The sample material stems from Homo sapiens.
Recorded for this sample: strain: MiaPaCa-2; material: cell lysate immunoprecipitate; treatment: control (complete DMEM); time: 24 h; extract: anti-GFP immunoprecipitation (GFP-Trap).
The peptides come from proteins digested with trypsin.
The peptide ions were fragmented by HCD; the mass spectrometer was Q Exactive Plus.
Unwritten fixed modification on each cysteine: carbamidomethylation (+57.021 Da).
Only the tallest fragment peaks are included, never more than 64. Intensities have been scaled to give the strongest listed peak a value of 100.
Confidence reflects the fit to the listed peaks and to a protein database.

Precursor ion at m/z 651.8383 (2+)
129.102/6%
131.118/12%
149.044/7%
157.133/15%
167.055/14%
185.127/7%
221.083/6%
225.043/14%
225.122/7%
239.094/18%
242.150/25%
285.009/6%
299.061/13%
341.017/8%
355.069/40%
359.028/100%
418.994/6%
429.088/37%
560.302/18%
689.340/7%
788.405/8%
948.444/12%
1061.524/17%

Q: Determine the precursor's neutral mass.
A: The calculation (m/z − 1.00728) × 2 returns 1301.662 Da.

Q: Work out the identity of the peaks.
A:
| m/z | ion |
|---|---|
| 560.30 | y5 |
| 689.34 | y6 +E |
| 788.41 | y7 +V |
| 948.44 | y8 +C |
| 1061.52 | y9 +I |
| 242.15 | b2 +LQ |
| 129.10 | y1-H2O |
| 225.12 | b2-NH3 |

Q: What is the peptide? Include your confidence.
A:
- LQICVEPTSQK 99%

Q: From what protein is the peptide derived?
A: Mucosa-associated lymphoid tissue lymphoma translocation protein 1 (MALT1, Q9UDY8), residues 227 to 237.

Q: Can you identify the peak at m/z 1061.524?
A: The peak at m/z 1061.524 comes from y9, that is, the last 9 residues (ICVEPTSQK), charge 1+.

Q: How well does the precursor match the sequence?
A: -2.2 ppm, based on a calculated m/z of 651.8397.

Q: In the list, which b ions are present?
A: b2.